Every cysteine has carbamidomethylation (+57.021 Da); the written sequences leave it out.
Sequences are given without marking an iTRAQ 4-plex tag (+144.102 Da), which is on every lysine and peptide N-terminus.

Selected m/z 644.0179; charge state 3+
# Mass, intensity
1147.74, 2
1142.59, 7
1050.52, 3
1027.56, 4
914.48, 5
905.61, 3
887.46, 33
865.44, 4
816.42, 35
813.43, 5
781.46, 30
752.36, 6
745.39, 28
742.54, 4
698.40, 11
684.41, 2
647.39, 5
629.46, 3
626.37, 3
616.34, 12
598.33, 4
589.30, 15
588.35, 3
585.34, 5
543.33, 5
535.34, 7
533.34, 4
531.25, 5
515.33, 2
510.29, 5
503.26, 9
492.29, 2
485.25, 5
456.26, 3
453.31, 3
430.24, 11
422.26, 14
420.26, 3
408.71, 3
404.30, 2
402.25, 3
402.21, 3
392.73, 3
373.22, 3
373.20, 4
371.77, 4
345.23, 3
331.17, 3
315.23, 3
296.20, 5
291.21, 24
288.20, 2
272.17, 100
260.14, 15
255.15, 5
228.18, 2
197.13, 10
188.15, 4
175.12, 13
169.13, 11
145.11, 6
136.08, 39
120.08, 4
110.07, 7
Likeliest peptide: EQTLEAAYVPVVVDPR (confidence 99%)
Calculated monoisotopic mass: 1929.0329 Da | Precursor error: -0.5 ppm | Share of listed intensity explained: 62% | Cleavages seen: 12 of 15 | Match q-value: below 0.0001 | Precursor neutral mass: 1929.032 Da | Residues the ladder does not order: E1-Q2, V12-D14
Interpreted peaks: 272.17 = y2; 136.08 = imm(Y); 816.42 = b6; 887.46 = b7; 781.46 = y7; 745.39 = b5; 175.12 = y1; 616.34 = b4; 169.13 = int. VP-CO; 197.13 = int. VP; 503.26 = b3; 145.11 = intact tag; 296.20 = int. VPV; 485.25 = b3-H2O; 510.29 = int. PVVVD; 255.15 = y2-NH3; 585.34 = y5; 598.33 = b4-H2O; 402.21 = b2; 1050.52 = b8; 588.35 = a4; 684.41 = y6

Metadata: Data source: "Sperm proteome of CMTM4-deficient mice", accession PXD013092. Sample origin: Mus musculus. The sample: material: sperm; itraq mix: Cmtm4 knockout and wild type. Protease: trypsin. Spectra from Q Exactive.